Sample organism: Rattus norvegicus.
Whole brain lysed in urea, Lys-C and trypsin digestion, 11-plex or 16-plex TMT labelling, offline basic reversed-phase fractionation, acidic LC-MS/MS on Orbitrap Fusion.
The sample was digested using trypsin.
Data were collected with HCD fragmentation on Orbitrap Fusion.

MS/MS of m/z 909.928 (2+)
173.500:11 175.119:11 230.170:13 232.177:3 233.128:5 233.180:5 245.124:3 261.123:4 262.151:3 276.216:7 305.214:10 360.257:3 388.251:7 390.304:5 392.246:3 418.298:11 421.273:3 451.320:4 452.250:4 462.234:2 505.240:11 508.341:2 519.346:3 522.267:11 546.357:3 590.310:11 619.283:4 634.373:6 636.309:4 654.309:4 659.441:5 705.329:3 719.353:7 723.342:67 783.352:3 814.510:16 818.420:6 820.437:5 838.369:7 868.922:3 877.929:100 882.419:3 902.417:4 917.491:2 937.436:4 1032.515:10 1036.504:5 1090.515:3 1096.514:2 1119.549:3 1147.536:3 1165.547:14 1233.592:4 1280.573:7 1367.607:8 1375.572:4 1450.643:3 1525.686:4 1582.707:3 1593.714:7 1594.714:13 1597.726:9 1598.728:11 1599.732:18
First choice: (+304.21)-M(+15.99)SDEVVDSNPYSR
Probability correct: 99%
Alternative assignments: none close
Elemental formula: C69[13C]7H120N18[15N]2O29S
Monoisotopic mass: 1817.8426 Da
Explained intensity: 62%
Bonds covered: 11 of 12
Taxon: Rattus norvegicus
Observed mass: 1817.841 Da
Peak assignments: 175.119 = y_1; 262.151 = y_2; 522.267 = y_4; 636.309 = y_5; 723.342 = y_6; 838.369 = y_7; 937.436 = y_8; 1036.504 = y_9; 1165.547 = y_10; 1280.573 = y_11; 1367.607 = y_12; 452.250 = b_1; 654.309 = b_3; 783.352 = b_4; 882.419 = b_5; 1096.514 = b_7; 245.124 = y_2-17; 505.240 = y_4-17; 619.283 = y_5-17; 705.329 = y_6-18; 1147.536 = y_10-18; 590.310 = b_3-64; 719.353 = b_4-64; 818.420 = b_5-64; 917.491 = b_6-64; 1032.515 = b_7-64; 1119.549 = b_8-64; 1233.592 = b_9-64; 877.929 = prec-64(2+); 305.214 = tag ion